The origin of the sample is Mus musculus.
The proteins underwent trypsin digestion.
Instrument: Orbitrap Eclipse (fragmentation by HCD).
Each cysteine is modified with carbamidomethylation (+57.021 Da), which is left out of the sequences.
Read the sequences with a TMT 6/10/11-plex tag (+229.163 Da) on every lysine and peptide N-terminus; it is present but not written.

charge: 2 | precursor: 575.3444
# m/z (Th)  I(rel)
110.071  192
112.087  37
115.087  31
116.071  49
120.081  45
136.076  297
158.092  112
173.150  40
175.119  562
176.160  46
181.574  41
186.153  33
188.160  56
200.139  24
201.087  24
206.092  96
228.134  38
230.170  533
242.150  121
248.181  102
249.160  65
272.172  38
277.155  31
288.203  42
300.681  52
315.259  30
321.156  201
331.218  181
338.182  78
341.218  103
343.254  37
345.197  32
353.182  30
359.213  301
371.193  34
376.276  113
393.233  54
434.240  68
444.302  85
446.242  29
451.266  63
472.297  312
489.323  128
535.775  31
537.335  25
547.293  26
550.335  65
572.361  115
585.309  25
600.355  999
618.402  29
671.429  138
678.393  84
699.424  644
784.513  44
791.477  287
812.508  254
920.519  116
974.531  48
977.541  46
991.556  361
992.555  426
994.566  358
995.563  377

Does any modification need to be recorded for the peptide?
Negative.

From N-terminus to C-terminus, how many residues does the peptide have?
It contains 7 residues.

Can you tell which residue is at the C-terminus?
Arginine (R)

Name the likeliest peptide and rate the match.
ELQVLYR
Match probability: 99%

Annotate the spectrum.
112.087 imm(R-NH3), 136.076 imm(Y), 158.092 y1-NH3, 175.119 y1, 200.139 QV-CO internal, 228.134 QV internal, 230.170 cleaved tag, 242.150 LQ internal, 249.160 LY-CO internal, 277.155 LY internal, 321.156 y2-NH3, 331.218 a1, 338.182 y2, 341.218 LQV internal, 359.213 b1, 434.240 y3-NH3, 444.302 a2, 451.266 y3, 472.297 b2, 550.335 y4, 572.361 a3, 600.355 b3, 671.429 a4, 678.393 y5, 699.424 b4, 784.513 a5, 791.477 y6, 812.508 b5

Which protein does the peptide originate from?
A-type potassium channel modulatory protein KCNIP1 (Kcnip1, Q9JJ57), residues 63 to 69; the same sequence is also encoded elsewhere (other genes: 1).